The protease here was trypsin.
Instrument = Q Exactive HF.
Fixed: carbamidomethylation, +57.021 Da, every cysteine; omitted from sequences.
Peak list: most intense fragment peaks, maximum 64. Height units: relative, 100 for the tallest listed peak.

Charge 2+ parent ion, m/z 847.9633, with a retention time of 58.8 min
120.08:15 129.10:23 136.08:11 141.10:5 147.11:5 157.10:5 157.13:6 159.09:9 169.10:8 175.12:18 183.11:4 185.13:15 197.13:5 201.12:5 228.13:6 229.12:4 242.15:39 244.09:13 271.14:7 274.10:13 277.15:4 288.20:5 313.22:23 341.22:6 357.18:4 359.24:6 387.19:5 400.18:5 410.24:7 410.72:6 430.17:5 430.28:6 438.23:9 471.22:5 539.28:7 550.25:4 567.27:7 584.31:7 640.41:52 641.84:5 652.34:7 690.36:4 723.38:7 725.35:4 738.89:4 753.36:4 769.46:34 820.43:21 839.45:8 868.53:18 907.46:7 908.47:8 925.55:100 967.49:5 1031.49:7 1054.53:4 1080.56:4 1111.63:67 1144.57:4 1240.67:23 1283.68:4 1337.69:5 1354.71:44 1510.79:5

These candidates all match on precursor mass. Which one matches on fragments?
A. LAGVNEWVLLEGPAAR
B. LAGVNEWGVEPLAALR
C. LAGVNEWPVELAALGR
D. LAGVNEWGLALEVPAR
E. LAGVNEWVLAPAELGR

Result: B, LAGVNEWGVEPLAALR. The b and y ions that match come to 10 for A, 16 for B, 10 for C, 11 for D and 10 for E.

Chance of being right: 0.99
What each peak is:
129.10 → int. GV-CO
157.10 → int. GV
157.13 → a2
159.09 → W immonium
175.12 → y1
185.13 → b2
201.12 → int. VE-CO
228.13 → int. AGV
229.12 → int. VE
242.15 → b3
244.09 → int. NE
271.14 → int. GVN
288.20 → y2
313.22 → a4
341.22 → b4
359.24 → y3
400.18 → int. GVNE
430.17 → int. NEW
430.28 → y4
438.23 → b5-NH3
567.27 → b6-NH3
584.31 → b6
640.41 → y6
753.36 → b7-NH3
769.46 → y7
839.45 → precursor-NH3++
868.53 → y8
925.55 → y9
1111.63 → y10
1240.67 → y11
1337.69 → y12-NH3
1354.71 → y12
1510.79 → y14